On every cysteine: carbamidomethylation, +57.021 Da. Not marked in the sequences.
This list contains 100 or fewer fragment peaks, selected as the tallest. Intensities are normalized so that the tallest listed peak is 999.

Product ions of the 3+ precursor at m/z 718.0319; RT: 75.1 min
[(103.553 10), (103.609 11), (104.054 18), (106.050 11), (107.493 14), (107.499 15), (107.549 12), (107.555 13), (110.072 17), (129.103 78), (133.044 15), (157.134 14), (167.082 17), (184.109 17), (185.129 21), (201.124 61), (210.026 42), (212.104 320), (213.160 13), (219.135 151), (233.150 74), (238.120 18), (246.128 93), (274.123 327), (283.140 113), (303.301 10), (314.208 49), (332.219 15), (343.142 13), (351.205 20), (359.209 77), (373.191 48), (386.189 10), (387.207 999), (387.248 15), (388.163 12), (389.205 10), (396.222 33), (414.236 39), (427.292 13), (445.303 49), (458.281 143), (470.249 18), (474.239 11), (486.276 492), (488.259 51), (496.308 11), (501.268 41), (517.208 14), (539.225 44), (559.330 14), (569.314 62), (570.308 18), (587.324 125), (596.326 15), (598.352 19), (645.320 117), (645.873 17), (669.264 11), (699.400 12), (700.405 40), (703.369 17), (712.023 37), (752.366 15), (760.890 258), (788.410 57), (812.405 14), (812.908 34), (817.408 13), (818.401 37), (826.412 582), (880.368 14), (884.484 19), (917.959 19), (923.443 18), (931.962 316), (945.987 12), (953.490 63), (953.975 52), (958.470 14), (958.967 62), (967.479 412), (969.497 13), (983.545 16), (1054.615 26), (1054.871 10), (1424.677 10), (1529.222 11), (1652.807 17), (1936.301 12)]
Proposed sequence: KVADALTNAVAHVDDMPNALS, 0.99
Modified residues: none
Formula: C91H150N26O32S
Monoisotopic mass: 2151.0630 Da
Mass error: +5.0 ppm
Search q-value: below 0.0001
Species: Homo sapiens
Specificity: one end was not made by the enzyme
Order taken from the database: K1-D4, A5-L6, N8-A9, A11-H12, P17-N18
Peak identities: 826.412 = b16++ | 967.479 = b19++ | 931.962 = b18++ | 760.890 = b15++ | 219.135 = y2 | 587.324 = b12-H2O++ | 283.140 = internal PNA | 958.967 = b19-NH3++ | 201.124 = y2-H2O | 501.268 = y5 | 414.236 = b4 | 712.023 = parent-H2O+++ | 396.222 = b4-H2O | 884.484 = b9 | 598.352 = b6 | 923.443 = b18-NH3++ | 104.054 = M immonium | 110.072 = H immonium | 645.873 = b13++ | 703.369 = b14++ | 983.545 = b10 | 752.366 = b15-NH3++ | 596.326 = b12++ | 958.470 = b19-H2O++ | 817.408 = b16-H2O++ | 343.142 = internal MPN | 699.400 = b7 | 106.050 = y1

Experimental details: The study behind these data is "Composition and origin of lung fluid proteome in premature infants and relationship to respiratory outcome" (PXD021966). Sample: Homo sapiens. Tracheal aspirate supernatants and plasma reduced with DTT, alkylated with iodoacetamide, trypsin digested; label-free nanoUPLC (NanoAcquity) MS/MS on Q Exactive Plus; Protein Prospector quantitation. The sample: material: tracheal aspirate; clinical group: intubated premature infant with lung injury. The protease used was trypsin. Peptide fragmentation: HCD.